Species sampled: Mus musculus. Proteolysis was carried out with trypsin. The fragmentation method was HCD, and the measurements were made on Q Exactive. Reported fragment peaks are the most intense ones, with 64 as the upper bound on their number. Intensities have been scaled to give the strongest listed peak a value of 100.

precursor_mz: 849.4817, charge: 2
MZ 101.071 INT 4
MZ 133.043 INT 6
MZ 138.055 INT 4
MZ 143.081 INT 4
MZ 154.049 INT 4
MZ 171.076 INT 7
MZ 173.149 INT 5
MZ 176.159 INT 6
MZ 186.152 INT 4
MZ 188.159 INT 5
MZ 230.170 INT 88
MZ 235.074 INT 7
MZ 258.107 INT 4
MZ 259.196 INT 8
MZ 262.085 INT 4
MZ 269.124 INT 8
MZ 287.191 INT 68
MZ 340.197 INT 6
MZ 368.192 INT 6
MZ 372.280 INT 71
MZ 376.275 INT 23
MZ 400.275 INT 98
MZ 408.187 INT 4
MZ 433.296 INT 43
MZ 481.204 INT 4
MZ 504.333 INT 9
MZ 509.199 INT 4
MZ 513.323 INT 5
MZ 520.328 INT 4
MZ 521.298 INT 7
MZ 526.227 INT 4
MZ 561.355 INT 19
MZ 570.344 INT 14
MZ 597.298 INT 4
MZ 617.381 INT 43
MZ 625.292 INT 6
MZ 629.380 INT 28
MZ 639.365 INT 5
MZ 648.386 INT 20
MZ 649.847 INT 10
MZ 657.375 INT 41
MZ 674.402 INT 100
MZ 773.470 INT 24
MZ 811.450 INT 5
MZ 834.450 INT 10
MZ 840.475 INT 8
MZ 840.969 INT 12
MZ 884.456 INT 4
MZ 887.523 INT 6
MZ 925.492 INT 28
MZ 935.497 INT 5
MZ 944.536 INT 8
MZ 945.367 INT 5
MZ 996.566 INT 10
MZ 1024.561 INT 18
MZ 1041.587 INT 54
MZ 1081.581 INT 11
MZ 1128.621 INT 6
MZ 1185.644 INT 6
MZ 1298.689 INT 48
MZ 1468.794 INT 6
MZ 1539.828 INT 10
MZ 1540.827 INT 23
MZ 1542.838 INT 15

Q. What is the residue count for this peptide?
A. 14 amino acid residues.

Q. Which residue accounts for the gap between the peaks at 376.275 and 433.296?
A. The separation is 57.021, consistent with glycine (G) at residue mass 57.021.

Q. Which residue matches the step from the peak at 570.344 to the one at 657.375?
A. Measured gap 87.031 versus residue mass 87.032: a match to serine (S).

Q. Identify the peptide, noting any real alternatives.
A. (+229.16)-GLP(+15.99)GSPGNVGPSGK(+229.16)
Conf.: fairly high
Other contenders: none

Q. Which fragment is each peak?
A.
143.08	int(P(+15.99)G-CO)
171.08	int(P(+15.99)G)
230.17	whole tag
258.11	int(P(+15.99)GS)
259.20	a1
269.12	int(PGN)
287.19	b1
368.19	int(PGNV)
372.28	a2
376.28	y1
400.28	b2
433.30	y2
513.32	b3
520.33	y3
521.30	y9^2
526.23	int(P(+15.99)GSPGN)
570.34	b4
617.38	y4
629.38	a5
639.37	b5-H2O
649.85	y12^2
657.38	b5
674.40	y5
773.47	y6
811.45	b7
840.48	parent-H2O^2
840.97	parent-NH3^2
925.49	b8
944.54	y8
996.57	a9
1024.56	b9
1041.59	y9
1081.58	b10
1128.62	y10
1185.64	y11
1298.69	y12

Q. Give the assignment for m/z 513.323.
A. m/z 513.323, ion b3, the first 3 residues (GLP), charge 1+.